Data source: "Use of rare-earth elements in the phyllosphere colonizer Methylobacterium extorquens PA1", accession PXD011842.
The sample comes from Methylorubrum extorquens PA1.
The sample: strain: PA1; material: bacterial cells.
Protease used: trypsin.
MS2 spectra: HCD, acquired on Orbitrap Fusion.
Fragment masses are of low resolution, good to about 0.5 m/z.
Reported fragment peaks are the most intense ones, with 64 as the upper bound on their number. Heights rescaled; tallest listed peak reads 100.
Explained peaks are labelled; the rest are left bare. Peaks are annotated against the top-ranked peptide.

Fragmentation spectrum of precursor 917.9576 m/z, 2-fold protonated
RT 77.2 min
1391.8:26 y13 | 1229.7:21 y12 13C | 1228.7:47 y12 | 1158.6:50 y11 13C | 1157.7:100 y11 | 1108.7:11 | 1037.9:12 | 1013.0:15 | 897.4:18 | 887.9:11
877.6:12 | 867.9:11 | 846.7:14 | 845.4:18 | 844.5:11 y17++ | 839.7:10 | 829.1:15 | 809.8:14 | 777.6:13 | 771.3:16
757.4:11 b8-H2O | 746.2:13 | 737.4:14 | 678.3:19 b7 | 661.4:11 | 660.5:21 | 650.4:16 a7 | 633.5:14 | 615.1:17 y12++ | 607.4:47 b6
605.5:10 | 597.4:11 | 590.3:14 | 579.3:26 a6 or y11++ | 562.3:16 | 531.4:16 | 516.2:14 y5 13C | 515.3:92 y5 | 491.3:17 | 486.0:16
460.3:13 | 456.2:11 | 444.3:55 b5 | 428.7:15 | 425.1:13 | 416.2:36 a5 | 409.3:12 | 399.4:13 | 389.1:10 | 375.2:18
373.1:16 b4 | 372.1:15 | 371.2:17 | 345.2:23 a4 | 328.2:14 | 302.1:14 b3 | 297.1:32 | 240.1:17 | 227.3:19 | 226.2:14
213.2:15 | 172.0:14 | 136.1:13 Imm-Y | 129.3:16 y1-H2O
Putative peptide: FGPAAYAPDVSLMPEAAK
Estimated confidence: high
Molecular formula: C84H127N19O25S
Error: +1.9 ppm
Intensity explained: 52%
Bonds covered: 7 of 17
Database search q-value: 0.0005
Observed mass: 1833.901 Da
Order not fixed by the main ion series: G2-P3, P8-M13, P14-K18